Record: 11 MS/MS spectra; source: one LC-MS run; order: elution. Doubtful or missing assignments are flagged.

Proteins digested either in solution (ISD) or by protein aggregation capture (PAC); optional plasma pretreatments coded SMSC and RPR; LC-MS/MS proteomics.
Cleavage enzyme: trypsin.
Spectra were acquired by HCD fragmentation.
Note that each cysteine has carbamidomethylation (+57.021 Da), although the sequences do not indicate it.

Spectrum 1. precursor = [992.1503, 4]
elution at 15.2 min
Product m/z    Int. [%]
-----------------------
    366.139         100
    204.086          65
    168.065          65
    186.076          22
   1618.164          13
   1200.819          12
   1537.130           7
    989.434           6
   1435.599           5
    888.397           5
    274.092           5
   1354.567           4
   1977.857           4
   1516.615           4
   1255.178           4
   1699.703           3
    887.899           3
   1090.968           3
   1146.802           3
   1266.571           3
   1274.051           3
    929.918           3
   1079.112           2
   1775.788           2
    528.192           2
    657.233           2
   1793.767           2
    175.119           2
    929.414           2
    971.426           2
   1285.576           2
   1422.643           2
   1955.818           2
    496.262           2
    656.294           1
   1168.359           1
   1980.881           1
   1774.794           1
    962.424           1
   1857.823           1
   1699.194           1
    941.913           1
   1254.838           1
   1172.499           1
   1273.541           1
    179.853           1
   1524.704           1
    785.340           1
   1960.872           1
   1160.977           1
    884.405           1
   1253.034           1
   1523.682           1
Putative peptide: N(HexNAc6Hex6)HTHGACLVECPSHR
Posterior probability: 0.90
Modified residues: an N-glycan of composition HexNAc6Hex6 on N1; Bonds covered: 8 of 14; Stretches of unproven order: N1-H2, G5-L8, P12-H14
Marked peaks: y1 = 175.119, y4 = 496.262, y5 = 656.294, y6 = 785.340, y7 = 884.405, y11 = 1285.576, y12 = 1422.643, y13 = 1523.682, ox HexNAc-2H2O = 168.065, ox HexNAc-H2O = 186.076, ox HexNAc = 204.086, ox HexHexNAc = 366.139, ox Hex2HexNAc = 528.192, Y0++ = 887.899, Y1++ = 989.434, Y2++ = 1090.968, Y4++ = 1253.034, Y0 = 1774.794, Y1 = 1977.857, Y0++ M+1 = 888.397, Y0 M+1 = 1775.788

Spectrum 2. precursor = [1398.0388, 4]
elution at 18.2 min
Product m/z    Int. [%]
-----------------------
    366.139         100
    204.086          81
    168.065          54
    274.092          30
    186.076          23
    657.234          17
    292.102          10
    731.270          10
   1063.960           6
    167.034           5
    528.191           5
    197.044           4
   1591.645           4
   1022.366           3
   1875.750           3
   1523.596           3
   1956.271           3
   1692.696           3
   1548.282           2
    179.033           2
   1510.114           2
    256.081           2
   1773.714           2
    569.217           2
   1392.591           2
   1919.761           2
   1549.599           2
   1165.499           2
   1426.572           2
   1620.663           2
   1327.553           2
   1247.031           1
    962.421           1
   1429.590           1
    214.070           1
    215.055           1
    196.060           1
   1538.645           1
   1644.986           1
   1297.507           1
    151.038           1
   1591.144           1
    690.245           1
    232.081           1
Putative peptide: unknown

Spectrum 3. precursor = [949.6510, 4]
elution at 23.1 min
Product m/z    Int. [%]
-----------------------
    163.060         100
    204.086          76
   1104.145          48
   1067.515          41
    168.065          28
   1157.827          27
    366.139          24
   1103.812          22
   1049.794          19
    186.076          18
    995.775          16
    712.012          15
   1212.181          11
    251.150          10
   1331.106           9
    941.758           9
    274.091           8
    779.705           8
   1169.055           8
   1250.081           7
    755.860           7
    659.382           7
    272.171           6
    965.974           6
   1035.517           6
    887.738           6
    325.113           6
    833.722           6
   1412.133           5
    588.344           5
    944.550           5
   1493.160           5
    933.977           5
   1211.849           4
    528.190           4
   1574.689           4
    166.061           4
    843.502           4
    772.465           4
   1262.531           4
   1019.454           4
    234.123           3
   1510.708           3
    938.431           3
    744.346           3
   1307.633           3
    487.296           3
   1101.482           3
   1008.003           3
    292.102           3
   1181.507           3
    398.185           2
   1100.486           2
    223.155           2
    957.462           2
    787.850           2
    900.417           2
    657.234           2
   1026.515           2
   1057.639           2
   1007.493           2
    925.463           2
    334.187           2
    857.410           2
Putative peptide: IHM(ox)DCSNLTALATSKPR, glycosylated (about 1865 Da of glycan, composition uncertain)
Posterior probability: 0.90
Marked peaks: y2 = 272.171, y4 = 487.296, y5 = 588.344, y6 = 659.382, y7 = 772.465, y8 = 843.502, y9 = 944.550, y10 = 1057.639, b2 = 251.150, b3 = 398.185, b3-CH4SO = 334.187, a2 = 223.155, ox HexNAc-2H2O = 168.065, ox HexNAc-H2O = 186.076, ox HexNAc = 204.086, ox HexHexNAc = 366.139, ox Hex2HexNAc = 528.190, Y1+++ = 712.012, Y2+++ = 779.705, Y3+++ = 833.722, Y4+++ = 887.738, Y5+++ = 941.758, Y0++ = 965.974, Y1++ = 1067.515, Y2++ = 1169.055, Y3++ = 1250.081, Y4++ = 1331.106, Y5++ = 1412.133

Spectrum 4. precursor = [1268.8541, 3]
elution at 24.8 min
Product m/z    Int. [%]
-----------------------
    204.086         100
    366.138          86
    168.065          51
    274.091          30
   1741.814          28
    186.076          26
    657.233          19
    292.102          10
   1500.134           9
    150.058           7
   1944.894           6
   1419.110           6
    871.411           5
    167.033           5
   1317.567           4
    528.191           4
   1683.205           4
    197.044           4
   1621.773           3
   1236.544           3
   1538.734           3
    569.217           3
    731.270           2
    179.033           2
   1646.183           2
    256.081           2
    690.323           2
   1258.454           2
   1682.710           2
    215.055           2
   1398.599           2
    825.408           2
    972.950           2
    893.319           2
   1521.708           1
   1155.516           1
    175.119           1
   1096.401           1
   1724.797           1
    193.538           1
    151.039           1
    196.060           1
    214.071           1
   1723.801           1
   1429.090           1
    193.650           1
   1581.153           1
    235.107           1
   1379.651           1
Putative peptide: not identified

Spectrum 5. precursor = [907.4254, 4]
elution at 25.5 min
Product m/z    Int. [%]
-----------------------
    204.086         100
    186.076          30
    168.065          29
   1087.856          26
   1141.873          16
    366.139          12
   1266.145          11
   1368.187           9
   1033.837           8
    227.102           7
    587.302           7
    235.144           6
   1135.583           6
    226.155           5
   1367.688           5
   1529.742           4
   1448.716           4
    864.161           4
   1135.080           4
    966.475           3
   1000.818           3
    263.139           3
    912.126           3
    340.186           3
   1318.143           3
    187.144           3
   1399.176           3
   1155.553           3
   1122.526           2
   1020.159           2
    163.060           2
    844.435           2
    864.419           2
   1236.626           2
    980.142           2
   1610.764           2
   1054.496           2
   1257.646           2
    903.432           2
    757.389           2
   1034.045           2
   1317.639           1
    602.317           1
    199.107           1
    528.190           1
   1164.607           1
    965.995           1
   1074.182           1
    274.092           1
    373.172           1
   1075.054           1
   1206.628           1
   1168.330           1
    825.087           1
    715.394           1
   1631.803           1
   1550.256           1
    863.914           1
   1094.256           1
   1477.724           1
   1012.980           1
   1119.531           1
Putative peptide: VYPELPKPSISSN(HexNAc4Hex3)NSKPVEDK
Posterior probability: 0.90
Modified residues: an N-glycan of composition HexNAc4Hex3 on N13; Bonds covered: 5 of 20; Stretches of unproven order: V1-Y2, P3-L5, P6-S15, P17-E19, D20-K21
Marked peaks: y5 = 587.302, y6 = 715.394, b2 = 263.139, b5 = 602.317, b19++ = 1034.045, y3-H2O = 373.172, a2 = 235.144, ox HexNAc-2H2O = 168.065, ox HexNAc-H2O = 186.076, ox HexNAc = 204.086, ox HexHexNAc = 366.139, ox Hex2HexNAc = 528.190, Y1+++ = 844.435, Y2+++ = 912.126, Y4+++ = 1020.159, Y5+++ = 1074.182, Y0++ = 1164.607, Y1++ = 1266.145, Y2++ = 1367.688, Y3++ = 1448.716, Y4++ = 1529.742, Y5++ = 1610.764, int PE-CO = 199.107, int PK = 226.155, int PE = 227.102, int PEL = 340.186, Y2++ M+1 = 1368.187

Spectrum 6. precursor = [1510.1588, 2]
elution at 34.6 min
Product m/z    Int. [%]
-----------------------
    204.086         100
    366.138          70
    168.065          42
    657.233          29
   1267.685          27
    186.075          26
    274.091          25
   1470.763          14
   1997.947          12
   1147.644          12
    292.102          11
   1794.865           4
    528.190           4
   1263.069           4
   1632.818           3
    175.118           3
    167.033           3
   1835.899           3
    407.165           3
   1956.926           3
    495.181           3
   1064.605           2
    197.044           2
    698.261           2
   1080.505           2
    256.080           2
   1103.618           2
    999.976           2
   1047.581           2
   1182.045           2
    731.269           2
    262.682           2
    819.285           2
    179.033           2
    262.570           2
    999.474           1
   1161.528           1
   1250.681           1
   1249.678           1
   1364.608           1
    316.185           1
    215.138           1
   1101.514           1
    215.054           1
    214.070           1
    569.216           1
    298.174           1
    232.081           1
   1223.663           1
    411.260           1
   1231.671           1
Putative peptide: TLTLFN(HexNAc5Hex4NeuAc1)VTR
Posterior probability: 0.90
Modified residues: an N-glycan of composition HexNAc5Hex4NeuAc1 on N6; Bonds covered: 3 of 8; Stretches of unproven order: T1-L2, L4-T8
Marked peaks: y1 = 175.118, b2 = 215.138, b3 = 316.185, b3-H2O = 298.174, b4-H2O = 411.260, ox HexNAc-2H2O = 168.065, ox HexNAc-H2O = 186.075, ox HexNAc = 204.086, ox NeuAc-H2O = 274.091, ox NeuAc = 292.102, ox HexHexNAc = 366.138, ox Hex2HexNAc = 528.190, ox HexHexNAcNeuAc = 657.233, Y0 = 1064.605, Y1 = 1267.685, Y2 = 1470.763, Y3 = 1632.818, Y4 = 1794.865, Y5 = 1956.926

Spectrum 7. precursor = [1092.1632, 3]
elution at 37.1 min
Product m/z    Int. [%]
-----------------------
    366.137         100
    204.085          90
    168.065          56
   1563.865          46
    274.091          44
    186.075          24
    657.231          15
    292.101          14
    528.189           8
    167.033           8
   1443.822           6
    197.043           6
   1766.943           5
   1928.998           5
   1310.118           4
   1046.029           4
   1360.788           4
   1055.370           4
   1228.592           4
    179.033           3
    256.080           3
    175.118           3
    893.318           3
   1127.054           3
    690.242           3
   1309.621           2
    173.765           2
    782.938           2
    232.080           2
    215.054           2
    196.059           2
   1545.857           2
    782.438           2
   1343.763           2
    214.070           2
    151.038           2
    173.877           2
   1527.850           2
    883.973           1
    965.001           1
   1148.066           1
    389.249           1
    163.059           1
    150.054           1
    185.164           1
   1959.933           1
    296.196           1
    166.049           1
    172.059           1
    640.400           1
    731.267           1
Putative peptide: VITVQVAN(HexNAc4Hex5NeuAc1)FTLR
Posterior probability: 0.90
Modified residues: an N-glycan of composition HexNAc4Hex5NeuAc1 on N8; Bonds covered: 3 of 11; Stretches of unproven order: V1-V6, A7-F9, T10-L11
Marked peaks: y1 = 175.118, y3 = 389.249, b6 = 640.400, b3-H2O = 296.196, a2 = 185.164, ox HexNAc-2H2O = 168.065, ox HexNAc-H2O = 186.075, ox HexNAc = 204.085, ox NeuAc-H2O = 274.091, ox NeuAc = 292.101, ox HexHexNAc = 366.137, ox Hex2HexNAc = 528.189, ox HexHexNAcNeuAc = 657.231, Y1++ = 782.438, Y2++ = 883.973, Y3++ = 965.001, Y4++ = 1046.029, Y5++ = 1127.054, Y0 = 1360.788, Y1 = 1563.865, Y2 = 1766.943, Y3 = 1928.998, Y1++ M+1 = 782.938

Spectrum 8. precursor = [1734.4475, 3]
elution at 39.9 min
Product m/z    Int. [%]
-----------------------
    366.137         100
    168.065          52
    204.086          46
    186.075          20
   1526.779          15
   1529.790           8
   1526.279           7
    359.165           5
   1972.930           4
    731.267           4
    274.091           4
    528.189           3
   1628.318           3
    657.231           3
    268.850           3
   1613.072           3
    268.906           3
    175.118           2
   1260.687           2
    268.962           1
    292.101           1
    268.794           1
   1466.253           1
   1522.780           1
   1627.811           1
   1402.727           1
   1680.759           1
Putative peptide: no peptide assigned

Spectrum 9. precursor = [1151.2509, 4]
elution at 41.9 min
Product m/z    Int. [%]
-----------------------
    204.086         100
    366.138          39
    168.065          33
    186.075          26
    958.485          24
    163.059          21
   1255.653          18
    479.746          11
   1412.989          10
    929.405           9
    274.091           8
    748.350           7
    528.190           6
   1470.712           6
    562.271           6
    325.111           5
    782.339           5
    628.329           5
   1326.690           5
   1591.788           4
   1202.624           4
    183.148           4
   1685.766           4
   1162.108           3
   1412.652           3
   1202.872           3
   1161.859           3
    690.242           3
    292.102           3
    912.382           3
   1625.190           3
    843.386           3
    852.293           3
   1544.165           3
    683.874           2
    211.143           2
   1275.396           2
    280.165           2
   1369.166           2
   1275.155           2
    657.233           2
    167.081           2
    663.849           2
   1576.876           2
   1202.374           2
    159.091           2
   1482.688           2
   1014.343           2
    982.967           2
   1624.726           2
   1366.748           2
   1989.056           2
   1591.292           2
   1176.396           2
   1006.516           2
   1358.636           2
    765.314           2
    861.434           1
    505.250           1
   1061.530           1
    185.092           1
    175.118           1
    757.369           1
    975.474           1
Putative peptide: NPNNDQVFPNGTLAPSIPIWGGSWR with an N-glycan of about 1865 Da, composition not settled
Posterior probability: 0.90
Marked peaks: y1 = 175.118, y4 = 505.250, y5 = 562.271, y6 = 748.350, y7 = 861.434, y8 = 958.485, y8++ = 479.746, y11 = 1255.653, y11++ = 628.329, y12 = 1326.690, y12++ = 663.849, b7 = 782.339, b8 = 929.405, b14 = 1482.688, b7-NH3 = 765.314, b8-NH3 = 912.382, ox HexNAc-2H2O = 168.065, ox HexNAc-H2O = 186.075, ox HexNAc = 204.086, ox HexHexNAc = 366.138, ox Hex2HexNAc = 528.190, Y0++ = 1369.166, Y1++ = 1470.712, int PS-H2O = 167.081, int IP-CO = 183.148, int PS = 185.092, int IP = 211.143, Imm-W = 159.091

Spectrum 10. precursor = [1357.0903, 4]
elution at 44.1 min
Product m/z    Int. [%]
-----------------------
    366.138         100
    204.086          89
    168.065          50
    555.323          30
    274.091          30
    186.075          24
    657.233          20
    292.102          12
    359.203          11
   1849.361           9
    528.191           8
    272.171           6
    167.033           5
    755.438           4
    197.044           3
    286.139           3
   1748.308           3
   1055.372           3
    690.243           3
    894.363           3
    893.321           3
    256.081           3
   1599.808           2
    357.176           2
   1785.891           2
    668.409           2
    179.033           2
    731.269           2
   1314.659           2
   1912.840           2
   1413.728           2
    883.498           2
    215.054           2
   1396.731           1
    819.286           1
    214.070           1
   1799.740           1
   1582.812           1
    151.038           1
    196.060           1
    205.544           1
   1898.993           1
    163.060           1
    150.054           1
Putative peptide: unidentified

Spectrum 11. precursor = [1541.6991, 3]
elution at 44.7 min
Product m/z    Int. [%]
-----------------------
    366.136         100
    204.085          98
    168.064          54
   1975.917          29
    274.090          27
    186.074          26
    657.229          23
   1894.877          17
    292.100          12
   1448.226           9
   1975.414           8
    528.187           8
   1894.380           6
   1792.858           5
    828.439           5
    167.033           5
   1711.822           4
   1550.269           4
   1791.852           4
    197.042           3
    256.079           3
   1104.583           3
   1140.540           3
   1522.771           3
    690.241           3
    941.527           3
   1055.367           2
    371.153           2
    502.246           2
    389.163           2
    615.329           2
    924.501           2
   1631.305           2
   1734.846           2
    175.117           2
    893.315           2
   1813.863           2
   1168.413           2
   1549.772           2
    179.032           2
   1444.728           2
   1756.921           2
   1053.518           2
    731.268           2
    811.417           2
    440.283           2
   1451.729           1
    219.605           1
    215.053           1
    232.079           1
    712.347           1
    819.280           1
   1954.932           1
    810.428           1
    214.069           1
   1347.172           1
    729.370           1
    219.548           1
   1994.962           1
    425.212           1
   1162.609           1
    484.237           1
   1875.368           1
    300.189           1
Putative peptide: SDSVILNVLYGPDAPTISPLNTSYR carrying about 1931 Da of N-glycan of unsettled composition
Posterior probability: 0.90
Marked peaks: y1 = 175.117, y3 = 425.212, b4 = 389.163, b5 = 502.246, b6 = 615.329, b7 = 729.370, b8 = 828.439, b9 = 941.527, b10 = 1104.583, b14 = 1444.728, b4-H2O = 371.153, b5-H2O = 484.237, b7-NH3 = 712.347, b8-H2O = 810.428, b8-NH3 = 811.417, b9-NH3 = 924.501, ox HexNAc-2H2O = 168.064, ox HexNAc-H2O = 186.074, ox HexNAc = 204.085, ox HexHexNAc = 366.136, ox Hex2HexNAc = 528.187, Y1++ = 1448.226, Y2++ = 1549.772, Y4++ = 1711.822, int SVI = 300.189, int VILN = 440.283, Y2++ M+1 = 1550.269